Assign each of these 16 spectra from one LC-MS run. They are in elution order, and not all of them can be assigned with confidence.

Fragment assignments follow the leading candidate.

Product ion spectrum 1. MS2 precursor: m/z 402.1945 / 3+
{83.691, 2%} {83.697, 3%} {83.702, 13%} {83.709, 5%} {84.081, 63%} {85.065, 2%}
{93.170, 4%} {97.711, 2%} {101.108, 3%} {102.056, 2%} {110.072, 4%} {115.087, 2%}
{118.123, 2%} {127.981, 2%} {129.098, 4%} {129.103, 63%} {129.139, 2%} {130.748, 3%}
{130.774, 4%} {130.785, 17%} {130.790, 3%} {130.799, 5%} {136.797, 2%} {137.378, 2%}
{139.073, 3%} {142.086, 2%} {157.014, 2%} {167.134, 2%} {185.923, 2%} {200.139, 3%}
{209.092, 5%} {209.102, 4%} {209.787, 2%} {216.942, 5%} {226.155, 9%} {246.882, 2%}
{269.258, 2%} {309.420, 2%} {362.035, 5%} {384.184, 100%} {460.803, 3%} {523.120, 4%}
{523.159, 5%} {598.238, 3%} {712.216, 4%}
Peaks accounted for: -
Rank 1: unassigned

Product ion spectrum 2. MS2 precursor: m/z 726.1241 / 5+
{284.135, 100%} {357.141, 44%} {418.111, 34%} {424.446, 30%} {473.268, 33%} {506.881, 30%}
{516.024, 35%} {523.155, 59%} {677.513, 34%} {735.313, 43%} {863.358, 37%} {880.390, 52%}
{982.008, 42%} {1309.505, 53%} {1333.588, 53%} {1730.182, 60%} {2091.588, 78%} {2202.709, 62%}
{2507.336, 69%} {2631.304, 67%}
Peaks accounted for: -
Rank 1: no peptide assigned

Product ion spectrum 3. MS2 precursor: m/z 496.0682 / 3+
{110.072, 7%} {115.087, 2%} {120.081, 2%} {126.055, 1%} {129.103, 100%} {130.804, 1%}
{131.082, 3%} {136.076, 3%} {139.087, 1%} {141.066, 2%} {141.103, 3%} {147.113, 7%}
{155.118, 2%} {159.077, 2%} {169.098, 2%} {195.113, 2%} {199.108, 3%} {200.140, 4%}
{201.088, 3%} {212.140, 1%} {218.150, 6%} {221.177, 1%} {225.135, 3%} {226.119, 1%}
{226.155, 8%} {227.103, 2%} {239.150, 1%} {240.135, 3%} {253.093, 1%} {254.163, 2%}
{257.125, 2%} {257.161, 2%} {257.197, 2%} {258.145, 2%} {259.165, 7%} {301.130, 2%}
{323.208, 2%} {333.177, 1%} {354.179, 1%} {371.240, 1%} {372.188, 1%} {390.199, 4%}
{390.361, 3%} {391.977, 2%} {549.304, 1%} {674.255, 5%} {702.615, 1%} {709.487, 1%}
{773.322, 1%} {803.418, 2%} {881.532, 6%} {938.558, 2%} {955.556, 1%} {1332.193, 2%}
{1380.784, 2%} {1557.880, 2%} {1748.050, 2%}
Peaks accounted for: -
Rank 1: not identified

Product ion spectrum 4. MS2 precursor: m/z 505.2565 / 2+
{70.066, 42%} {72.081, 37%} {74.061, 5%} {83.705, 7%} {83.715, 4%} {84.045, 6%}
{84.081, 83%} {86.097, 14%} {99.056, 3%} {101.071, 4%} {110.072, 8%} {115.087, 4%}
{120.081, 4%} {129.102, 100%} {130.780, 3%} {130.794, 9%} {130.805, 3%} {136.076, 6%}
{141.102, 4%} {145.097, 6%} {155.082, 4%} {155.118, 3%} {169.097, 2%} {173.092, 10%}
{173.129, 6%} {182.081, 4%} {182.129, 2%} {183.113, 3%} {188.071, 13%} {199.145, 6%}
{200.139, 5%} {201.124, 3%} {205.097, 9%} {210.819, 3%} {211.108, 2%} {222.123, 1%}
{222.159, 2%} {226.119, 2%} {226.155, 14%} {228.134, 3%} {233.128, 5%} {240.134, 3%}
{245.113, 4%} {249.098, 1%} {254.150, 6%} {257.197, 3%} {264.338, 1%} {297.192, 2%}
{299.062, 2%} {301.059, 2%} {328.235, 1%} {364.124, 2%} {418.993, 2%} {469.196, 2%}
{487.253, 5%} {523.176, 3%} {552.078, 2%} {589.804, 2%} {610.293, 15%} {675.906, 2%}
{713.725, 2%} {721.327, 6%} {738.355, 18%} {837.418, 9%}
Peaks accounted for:
72.081: imm V
74.061: imm T
84.045: imm Q-17
101.071: imm Q
136.076: imm Y
145.097: a2
155.082: b2-18
173.092: b2
182.081: y1
254.150: b3-18
487.253: b5
610.293: y5
721.327: y6-17
738.355: y6
837.418: y7
Rank 1: ATVQSRGQY
Estimated probability: 99%
Other contenders: none found
Formula: C42H68N14O15

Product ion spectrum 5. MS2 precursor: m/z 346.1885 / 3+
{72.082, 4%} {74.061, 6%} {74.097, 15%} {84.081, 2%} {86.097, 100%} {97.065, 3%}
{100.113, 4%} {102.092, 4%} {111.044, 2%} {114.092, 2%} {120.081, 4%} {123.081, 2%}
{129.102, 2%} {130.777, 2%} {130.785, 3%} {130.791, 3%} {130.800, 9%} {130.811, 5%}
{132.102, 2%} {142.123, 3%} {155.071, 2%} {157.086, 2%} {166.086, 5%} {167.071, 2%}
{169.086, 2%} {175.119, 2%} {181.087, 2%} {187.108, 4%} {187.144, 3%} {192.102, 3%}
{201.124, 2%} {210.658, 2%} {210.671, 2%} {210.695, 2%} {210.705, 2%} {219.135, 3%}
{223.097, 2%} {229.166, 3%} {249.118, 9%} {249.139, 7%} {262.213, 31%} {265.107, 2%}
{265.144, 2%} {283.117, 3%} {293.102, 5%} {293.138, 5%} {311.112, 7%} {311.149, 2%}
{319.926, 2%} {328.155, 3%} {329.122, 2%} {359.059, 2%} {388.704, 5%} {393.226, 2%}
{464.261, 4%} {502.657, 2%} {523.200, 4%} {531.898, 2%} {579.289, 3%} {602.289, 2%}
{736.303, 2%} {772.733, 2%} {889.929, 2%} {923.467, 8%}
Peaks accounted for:
74.061: imm T
86.097: imm L/I
120.081: imm F
166.086: y1
187.144: a2
393.226: y3
464.261: y4
579.289: y5
923.467: y8
Rank 1: ITSRDAARF
Estimated probability: 75%
Other contenders: something else (25%)

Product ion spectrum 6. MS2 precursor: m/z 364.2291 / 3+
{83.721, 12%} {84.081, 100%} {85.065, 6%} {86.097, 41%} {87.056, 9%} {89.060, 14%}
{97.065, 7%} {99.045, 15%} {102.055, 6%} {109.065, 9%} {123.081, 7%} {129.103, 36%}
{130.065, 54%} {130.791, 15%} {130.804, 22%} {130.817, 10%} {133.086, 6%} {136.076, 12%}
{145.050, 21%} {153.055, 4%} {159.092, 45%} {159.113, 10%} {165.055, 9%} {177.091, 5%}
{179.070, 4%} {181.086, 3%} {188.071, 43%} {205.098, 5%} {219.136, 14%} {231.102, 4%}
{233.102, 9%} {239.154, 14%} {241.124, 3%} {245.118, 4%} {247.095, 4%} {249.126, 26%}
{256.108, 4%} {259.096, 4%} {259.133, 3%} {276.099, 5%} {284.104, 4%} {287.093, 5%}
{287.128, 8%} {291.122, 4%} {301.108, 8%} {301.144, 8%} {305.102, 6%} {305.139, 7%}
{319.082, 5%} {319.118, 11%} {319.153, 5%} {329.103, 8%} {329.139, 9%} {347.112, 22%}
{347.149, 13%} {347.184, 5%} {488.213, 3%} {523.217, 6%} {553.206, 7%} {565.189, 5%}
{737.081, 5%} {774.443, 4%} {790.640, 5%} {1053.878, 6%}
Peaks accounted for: -
Rank 1: no confident match

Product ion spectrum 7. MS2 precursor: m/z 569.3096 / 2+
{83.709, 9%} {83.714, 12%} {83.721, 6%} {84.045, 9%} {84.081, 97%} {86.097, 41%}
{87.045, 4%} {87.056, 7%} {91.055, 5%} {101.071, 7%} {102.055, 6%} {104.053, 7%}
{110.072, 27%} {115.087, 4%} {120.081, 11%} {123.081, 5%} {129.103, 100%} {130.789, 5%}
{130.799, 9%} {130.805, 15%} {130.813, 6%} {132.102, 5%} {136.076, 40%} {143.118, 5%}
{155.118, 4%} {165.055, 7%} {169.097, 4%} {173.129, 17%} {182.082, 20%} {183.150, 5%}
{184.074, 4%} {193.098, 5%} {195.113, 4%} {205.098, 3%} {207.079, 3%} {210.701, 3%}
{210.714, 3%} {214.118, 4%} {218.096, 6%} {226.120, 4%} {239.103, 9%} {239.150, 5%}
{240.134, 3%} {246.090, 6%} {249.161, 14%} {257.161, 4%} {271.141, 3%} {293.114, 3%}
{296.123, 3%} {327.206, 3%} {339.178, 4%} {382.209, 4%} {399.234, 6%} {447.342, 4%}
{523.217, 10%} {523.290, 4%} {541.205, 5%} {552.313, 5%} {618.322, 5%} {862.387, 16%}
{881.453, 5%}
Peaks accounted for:
84.045: imm Q-17
84.081: imm K-17
86.097: imm L/I
87.056: imm N
101.071: imm Q
104.053: imm M
136.076: imm Y
182.082: y1
239.103: y2
239.150: b2-18
240.134: b2-17
246.090: internal-MGG
257.161: b2
296.123: y3
541.205: y5
881.453: y8
Rank 1: KQKLVNMGGY
Estimated probability: 90%
Other contenders: none found
Formula: C50H84N14O14S

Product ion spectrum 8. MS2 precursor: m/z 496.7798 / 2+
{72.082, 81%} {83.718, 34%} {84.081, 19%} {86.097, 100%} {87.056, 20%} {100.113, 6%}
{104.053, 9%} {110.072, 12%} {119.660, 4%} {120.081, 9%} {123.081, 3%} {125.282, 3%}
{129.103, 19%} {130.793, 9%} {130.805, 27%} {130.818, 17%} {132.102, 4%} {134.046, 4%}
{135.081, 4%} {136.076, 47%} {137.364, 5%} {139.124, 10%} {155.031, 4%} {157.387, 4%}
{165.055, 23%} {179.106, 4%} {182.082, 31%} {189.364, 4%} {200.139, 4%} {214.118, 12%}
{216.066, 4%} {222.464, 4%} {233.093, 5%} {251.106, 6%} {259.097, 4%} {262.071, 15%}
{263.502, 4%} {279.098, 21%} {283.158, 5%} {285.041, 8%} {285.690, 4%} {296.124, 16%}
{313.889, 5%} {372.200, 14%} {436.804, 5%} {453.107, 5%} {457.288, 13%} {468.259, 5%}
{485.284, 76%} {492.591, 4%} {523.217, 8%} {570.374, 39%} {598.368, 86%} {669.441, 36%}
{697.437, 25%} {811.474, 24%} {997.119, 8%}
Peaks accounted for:
72.082: imm V
86.097: imm L/I
87.056: imm N
136.076: imm Y
182.082: y1
214.118: internal-VN
279.098: y2-17
296.124: y2
372.200: b3
457.288: a4
468.259: b4-17
485.284: b4
570.374: a5
598.368: b5
669.441: a6
697.437: b6
811.474: b7
Rank 1: RTNLIVNY
Estimated probability: 90%
Other contenders: none found
Formula: C44H73N13O13

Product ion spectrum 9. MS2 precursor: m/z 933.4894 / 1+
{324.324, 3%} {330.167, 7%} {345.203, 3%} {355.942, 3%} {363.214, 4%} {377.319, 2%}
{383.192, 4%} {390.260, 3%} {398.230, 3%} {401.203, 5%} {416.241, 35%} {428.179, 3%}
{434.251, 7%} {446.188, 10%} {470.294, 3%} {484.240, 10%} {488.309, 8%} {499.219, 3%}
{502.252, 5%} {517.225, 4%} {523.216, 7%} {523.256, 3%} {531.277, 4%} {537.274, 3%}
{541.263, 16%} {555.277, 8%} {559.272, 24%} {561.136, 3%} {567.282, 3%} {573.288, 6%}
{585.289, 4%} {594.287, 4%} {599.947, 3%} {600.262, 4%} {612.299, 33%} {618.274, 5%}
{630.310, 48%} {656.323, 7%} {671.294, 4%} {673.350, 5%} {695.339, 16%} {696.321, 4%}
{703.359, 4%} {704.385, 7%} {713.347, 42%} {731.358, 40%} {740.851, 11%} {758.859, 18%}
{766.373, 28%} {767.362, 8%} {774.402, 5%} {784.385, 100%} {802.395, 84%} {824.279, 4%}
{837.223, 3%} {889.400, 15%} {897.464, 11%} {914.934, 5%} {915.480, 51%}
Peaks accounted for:
330.167: internal-SEL
401.203: internal-SELA
428.179: b4-18
446.188: b4
470.294: y5-18
488.309: y5
531.277: a5
541.263: b5-18
559.272: b5
612.299: b6-18
630.310: b6
703.359: a7
704.385: y7
713.347: b7-18
731.358: b7
774.402: a8
784.385: b8-18
802.395: b8
915.480: parent-18
Rank 1: TQSELATAL
Estimated probability: 90%
Other contenders: TEQSIATAI (10%)
Formula: C39H68N10O16

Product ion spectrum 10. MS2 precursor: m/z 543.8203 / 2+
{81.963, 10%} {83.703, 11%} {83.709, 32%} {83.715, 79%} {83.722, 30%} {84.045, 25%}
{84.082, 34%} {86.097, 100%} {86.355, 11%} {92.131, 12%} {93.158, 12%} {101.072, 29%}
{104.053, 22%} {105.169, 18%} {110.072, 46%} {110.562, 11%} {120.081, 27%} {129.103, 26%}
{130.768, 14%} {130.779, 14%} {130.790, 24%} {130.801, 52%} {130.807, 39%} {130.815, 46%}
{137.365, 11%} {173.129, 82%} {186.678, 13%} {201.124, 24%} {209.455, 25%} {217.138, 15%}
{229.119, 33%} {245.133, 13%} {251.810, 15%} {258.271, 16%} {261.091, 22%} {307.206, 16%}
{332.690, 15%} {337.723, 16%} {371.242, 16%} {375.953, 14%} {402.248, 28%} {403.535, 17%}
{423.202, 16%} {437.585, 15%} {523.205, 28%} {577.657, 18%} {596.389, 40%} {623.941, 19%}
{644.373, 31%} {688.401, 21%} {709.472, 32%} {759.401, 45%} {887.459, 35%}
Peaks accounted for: -
Rank 1: no confident match

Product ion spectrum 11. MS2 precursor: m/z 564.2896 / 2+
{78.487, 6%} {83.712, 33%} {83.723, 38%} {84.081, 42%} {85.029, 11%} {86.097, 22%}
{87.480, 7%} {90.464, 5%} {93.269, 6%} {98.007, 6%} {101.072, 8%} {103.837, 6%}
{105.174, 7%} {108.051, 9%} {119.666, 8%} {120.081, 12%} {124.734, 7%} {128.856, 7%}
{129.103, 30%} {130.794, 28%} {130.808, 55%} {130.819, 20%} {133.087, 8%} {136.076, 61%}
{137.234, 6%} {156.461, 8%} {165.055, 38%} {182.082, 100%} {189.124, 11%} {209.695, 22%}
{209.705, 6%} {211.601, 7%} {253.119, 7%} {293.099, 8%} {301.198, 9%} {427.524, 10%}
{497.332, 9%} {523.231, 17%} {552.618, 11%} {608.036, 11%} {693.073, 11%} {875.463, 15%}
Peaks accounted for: -
Rank 1: unidentified

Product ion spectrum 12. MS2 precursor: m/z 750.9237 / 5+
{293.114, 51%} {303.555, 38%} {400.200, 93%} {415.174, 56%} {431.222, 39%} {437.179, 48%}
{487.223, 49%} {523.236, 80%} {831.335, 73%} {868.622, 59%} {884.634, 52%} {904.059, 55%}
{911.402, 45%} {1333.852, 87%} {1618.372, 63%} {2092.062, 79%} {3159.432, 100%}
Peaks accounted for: -
Rank 1: unidentified

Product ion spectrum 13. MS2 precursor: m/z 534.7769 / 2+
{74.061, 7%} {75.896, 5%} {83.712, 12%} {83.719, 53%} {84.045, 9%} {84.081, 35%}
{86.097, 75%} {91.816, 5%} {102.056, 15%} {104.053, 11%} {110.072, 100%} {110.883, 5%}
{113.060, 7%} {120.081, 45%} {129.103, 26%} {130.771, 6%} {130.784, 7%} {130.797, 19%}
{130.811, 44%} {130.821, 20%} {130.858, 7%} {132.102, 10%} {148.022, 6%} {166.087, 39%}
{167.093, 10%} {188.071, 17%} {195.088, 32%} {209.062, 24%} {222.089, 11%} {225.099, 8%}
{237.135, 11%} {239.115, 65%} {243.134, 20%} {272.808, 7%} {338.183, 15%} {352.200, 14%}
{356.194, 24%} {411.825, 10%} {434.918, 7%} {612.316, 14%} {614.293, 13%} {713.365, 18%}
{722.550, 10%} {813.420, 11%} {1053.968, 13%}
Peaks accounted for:
74.061: a1
86.097: imm L/I
110.072: imm H
120.081: imm F
132.102: y1
225.099: internal-HS
237.135: internal-VH
239.115: b2
338.183: y3-18
352.200: b3
356.194: y3
614.293: b5
713.365: b6
Rank 1: THLFDVHSL
Estimated probability: 99%
Other contenders: none found
Formula: C49H73N13O14

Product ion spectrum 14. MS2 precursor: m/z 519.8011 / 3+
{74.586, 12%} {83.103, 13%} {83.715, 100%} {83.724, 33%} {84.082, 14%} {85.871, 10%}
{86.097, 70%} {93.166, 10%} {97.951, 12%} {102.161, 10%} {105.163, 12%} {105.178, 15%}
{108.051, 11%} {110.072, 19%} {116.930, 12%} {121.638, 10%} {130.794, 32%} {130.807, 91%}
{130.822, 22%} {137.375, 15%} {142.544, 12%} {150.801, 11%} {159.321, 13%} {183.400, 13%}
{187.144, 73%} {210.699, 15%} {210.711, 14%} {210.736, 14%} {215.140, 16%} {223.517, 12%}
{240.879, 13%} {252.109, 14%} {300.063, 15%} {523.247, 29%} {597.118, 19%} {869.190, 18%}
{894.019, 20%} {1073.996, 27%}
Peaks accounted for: -
Rank 1: none found

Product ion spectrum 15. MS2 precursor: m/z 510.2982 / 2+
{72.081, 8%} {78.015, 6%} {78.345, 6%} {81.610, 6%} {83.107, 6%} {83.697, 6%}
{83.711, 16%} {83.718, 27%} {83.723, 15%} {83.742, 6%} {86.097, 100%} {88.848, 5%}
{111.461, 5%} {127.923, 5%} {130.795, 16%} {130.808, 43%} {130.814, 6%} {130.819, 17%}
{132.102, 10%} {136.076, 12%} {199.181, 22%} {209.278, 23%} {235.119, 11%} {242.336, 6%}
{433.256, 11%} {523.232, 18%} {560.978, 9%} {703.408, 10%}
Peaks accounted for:
86.097: imm L/I
132.102: y1
235.119: b2
703.408: b6
Rank 1: PHLELLANI
Estimated probability: 40%
Other contenders: something else (60%)

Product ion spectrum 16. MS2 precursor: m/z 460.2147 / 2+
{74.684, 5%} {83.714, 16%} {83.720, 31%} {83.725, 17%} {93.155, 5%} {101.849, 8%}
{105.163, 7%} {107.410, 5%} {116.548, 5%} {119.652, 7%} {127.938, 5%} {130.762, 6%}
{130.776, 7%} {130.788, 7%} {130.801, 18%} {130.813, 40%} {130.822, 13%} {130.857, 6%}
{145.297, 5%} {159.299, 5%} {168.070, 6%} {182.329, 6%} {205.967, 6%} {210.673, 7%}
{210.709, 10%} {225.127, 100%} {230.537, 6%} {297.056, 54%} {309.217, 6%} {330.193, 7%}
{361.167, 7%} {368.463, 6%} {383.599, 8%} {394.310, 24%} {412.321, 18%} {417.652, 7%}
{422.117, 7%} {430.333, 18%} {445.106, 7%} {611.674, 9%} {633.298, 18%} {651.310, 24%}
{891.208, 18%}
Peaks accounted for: -
Rank 1: unidentified

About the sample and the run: The sample is from Homo sapiens. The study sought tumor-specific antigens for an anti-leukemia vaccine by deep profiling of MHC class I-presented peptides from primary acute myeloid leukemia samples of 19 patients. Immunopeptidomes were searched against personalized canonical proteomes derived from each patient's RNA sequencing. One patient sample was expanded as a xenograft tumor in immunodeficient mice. Experimental condition: material: leukemic blasts; clinical group: acute myeloid leukemia; extract: MHC class I peptides. The peptides were measured without protease digestion. Instrument = Q Exactive HF.